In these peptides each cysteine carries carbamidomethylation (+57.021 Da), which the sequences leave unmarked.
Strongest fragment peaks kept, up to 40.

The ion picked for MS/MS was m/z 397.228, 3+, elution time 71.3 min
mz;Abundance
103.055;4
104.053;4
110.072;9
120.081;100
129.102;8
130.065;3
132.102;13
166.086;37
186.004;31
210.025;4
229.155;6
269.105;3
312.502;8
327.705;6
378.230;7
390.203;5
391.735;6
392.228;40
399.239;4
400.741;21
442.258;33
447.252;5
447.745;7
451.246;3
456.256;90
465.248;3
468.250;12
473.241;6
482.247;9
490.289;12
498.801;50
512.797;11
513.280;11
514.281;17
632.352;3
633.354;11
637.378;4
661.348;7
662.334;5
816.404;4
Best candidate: ERRLVEQLF
Conf.: 99%
Mods: none; Molecular formula: C53H88N16O15; Theoretical neutral mass: 1188.6615 Da; Matched intensity: 49%; Backbone bonds with an ion: 4 of 8; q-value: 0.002; Taxon: Homo sapiens
Peaks accounted for:
mz,ion
166.086,y1
327.705,b5(2+)
392.228,b6(2+)
456.256,b7(2+)
512.797,b8(2+)
390.203,y3-NH3
637.378,b5-NH3
447.252,b7-H2O(2+)
447.745,b7-NH3(2+)
120.081,imm F

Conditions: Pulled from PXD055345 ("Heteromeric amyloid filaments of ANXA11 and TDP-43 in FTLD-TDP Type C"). Taxonomy: Homo sapiens. Sample details: material: prefrontal cortex, sarkosyl-insoluble filament extract; clinical group: FTLD-TDP type C; extract: sarkosyl-insoluble, chymotrypsin digest; fraction: 3. Protein cleavage by chymotrypsin. Acquisition: HCD on Q Exactive Plus.